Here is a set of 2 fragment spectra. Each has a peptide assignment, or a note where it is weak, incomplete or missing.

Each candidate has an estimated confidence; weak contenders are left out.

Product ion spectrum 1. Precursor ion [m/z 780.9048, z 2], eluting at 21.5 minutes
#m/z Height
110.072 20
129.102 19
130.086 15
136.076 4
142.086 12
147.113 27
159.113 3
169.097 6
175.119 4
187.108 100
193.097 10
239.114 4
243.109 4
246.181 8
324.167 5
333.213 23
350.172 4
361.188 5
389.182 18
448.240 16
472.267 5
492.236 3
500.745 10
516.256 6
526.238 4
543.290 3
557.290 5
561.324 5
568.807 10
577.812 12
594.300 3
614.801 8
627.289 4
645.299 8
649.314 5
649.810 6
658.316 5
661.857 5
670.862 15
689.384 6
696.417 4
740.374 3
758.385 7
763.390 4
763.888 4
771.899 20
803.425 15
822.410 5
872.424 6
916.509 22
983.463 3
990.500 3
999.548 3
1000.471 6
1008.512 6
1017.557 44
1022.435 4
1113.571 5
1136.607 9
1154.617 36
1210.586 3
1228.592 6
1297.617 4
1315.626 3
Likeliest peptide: GYK(cm)HTLNQIDSVK 0.75; else another sequence or form 0.25
Annotation:
  187.108 int SV
  1017.557 y9
  1154.617 y10
  147.113 y1
  333.213 y3
  916.509 y8
  771.899 parent-H2O²⁺
  110.072 imm. H
  129.102 y1-H2O
  389.182 b3-H2O
  448.240 y4
  130.086 y1-NH3
  670.862 y11²⁺
  803.425 y7
  577.812 y10²⁺
  568.807 y10-H2O²⁺
  193.097 a2
  500.745 b8²⁺
  1136.607 y10-H2O
  614.801 b10²⁺
  645.299 b5
  246.181 y2
  758.385 b6
  1228.592 b10
  689.384 y6
  872.424 b7
  169.097 int SV-H2O
  649.810 b11-NH3²⁺
  557.290 b9²⁺
  324.167 int K(cm)H
  649.314 b11-H2O²⁺
  661.857 y11-H2O²⁺
  1113.571 b9
  658.316 b11²⁺
  561.324 y5
  239.114 int HT
  1297.617 b11-H2O
  627.289 b5-H2O
  526.238 b4-H2O
  136.076 imm. Y
  350.172 int YK(cm)
  243.109 int NQ
  159.113 int SV-CO
  1210.586 b10-H2O
  1315.626 b11
  740.374 b6-H2O
  999.548 y9-H2O
  983.463 b8-NH3
  492.236 b8-NH3²⁺

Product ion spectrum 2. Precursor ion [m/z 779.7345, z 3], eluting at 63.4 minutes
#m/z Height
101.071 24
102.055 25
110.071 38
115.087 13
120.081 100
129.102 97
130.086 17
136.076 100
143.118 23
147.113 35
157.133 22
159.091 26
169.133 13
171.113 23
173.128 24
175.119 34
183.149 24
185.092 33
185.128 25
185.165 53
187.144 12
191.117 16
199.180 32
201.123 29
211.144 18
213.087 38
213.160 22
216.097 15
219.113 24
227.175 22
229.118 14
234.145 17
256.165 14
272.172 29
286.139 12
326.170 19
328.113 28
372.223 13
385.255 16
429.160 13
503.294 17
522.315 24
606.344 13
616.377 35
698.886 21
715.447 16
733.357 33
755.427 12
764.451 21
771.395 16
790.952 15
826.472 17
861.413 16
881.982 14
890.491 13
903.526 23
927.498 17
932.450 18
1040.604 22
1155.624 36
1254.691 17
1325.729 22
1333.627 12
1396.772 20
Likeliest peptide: DPDTEQAALAAVDYINKHLPR 0.99
Backbone bonds with an ion: 17 of 20
Protein match: Alpha-2-HS-glycoprotein (AHSG, P12763)
Annotation:
  136.076 imm. Y
  213.087 b2
  110.071 imm. H
  1155.624 y9
  175.119 y1
  185.092 a2
  272.172 y2
  328.113 b3
  102.055 imm. E
  101.071 imm. Q
  522.315 y4
  1325.729 y11
  1040.604 y8
  698.886 y12²⁺
  764.451 y6
  1396.772 y12
  826.472 y15²⁺
  1254.691 y10
  385.255 y3
  790.952 y14²⁺
  256.165 int AAL
  881.982 y16-NH3²⁺
  890.491 y16²⁺
  429.160 b4
  755.427 y13²⁺
  286.139 int AVD

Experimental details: Species in the dataset: Homo sapiens and Mycobacterium tuberculosis H37Rv. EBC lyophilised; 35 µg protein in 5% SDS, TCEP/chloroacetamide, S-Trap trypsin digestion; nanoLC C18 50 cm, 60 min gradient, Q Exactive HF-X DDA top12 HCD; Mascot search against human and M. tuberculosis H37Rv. The sample: material: exhaled breath condensate; extract: total protein, trypsin digest. Protein cleavage by trypsin. These spectra were measured on Q Exactive HF-X.